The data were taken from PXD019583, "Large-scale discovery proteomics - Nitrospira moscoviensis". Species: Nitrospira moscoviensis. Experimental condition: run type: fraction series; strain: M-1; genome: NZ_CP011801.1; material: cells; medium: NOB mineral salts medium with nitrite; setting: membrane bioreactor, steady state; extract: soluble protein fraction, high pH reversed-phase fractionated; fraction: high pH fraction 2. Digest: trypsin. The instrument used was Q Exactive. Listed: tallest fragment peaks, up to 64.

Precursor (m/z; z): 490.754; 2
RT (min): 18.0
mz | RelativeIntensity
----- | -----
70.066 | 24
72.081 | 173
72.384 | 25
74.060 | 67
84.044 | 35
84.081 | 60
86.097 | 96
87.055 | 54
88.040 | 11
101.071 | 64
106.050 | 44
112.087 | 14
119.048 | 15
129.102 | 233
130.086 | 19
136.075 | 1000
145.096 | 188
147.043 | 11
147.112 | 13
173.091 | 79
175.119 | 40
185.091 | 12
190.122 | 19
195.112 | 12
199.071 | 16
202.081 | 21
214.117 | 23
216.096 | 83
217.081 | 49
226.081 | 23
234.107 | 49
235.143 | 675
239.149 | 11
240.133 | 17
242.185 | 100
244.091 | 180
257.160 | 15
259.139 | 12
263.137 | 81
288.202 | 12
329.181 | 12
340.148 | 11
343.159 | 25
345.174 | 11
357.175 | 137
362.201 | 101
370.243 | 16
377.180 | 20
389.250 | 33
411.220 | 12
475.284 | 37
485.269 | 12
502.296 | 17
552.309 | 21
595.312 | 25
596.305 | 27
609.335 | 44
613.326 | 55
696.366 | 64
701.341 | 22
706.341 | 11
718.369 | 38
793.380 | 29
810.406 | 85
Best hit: YVNELKQS
Assignment confidence: very high, 99%
Also possible: none in contention
PTMs: none | Formula: C43H69N11O15 | Theoretical neutral mass: 979.4975 Da | Intensity explained: 71% | Source protein: Peptidase M48 domain-containing protein (NITMOv2_1069, A0A0K2G986) | Location: 413-420 | Taxon: Nitrospira moscoviensis | Neutral mass: 979.493 Da
Peak assignments: y1 +S = 106.050 | y2 +Q = 234.107 | y3 +K = 362.201 | y4 +L = 475.284 | y6 +NE = 718.369 | b2 +YV = 263.137 | b3 +N = 377.180 | y1-H2O = 88.040 | y2-H2O = 216.096 | y2-NH3 = 217.081 | y3-NH3 = 345.174 | y6-NH3 = 701.341 | a2 = 235.143 | internal VN = 214.117 | internal NE-H2O = 226.081 | internal LK = 242.185 | internal NE = 244.091 | internal KQ = 257.160 | internal VNE = 343.159 | internal NEL = 357.175 | internal LKQ = 370.243 | internal NELK = 485.269 | imm V = 72.081 | imm E-H2O = 84.044 | imm K-NH3 = 84.081 | imm L/I = 86.097 | imm N = 87.055 | imm Q = 101.071 | imm Y = 136.075
Probably mixed in: TANSGYLTR, charge 2, m/z 491.75; its peaks: b2 = 173.091 | y1 = 175.119 | y3 = 389.250 | y4 = 552.309 | y5 = 609.335 | y6 = 696.366 | y7 = 810.406